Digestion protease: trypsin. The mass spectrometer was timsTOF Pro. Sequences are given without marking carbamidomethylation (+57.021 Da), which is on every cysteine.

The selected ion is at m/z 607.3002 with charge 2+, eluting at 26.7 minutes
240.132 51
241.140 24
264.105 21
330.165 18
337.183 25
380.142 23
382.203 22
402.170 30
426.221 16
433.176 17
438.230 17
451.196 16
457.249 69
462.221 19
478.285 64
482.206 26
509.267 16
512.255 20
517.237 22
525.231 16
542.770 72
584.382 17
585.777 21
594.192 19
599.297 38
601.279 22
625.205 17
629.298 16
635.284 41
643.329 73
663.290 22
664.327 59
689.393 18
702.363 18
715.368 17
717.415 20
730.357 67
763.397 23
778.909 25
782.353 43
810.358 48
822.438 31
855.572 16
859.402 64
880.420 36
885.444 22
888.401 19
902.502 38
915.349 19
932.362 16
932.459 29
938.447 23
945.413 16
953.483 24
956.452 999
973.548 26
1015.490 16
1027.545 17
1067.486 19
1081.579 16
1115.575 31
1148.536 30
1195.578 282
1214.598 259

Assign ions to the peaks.
457.25 -> y3 +YFK, 643.33 -> y4 +W, 730.36 -> y5 +S, 859.40 -> y6 +E, 956.45 -> y7 +P, 1067.49 -> b8, 938.45 -> y7-H2O, 240.13 -> b2-H2O, 337.18 -> b3-H2O

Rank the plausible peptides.
EKPESWYFK
How sure: confident

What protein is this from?
Outer membrane protein beta-barrel domain-containing protein (SAMN05444388_101634, A0A1M5GZS7), residues 25 to 33; the same sequence is also encoded elsewhere (other genes: 1).

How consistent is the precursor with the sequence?
The theoretical value, m/z 607.2980, yields a relative error of +3.6 ppm.